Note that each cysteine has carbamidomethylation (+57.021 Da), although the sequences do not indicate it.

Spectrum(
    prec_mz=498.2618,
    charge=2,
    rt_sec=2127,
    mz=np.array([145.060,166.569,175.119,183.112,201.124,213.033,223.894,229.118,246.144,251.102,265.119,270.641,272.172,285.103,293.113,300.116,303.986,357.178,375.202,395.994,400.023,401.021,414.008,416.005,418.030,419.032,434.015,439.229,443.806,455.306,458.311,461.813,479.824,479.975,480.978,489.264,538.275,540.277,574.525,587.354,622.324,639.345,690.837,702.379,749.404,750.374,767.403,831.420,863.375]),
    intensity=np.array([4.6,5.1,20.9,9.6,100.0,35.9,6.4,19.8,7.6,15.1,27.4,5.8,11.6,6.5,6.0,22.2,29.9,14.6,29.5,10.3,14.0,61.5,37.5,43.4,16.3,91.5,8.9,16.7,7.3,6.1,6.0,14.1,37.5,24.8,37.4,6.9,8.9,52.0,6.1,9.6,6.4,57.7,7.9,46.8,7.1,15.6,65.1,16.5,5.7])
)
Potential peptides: {"DIQVTYTR": "99%"}
Mods: none | Theoretical neutral mass: 994.5084 Da | Bond coverage: 5 of 7 | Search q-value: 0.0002 | Species: Danio rerio | Observed mass: 994.509 Da
Annotation:
201.124 a2
767.403 y6
639.345 y5
540.277 y4
375.202 y6-H2O++
175.119 y1
229.118 b2
439.229 y3
750.374 y6-NH3
357.178 b3
622.324 y5-NH3
270.641 y4++

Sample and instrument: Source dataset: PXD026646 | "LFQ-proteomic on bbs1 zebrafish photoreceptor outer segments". Species sampled: Danio rerio. Cleaved with trypsin. The fragmentation method was HCD, and the measurements were made on Q Exactive HF.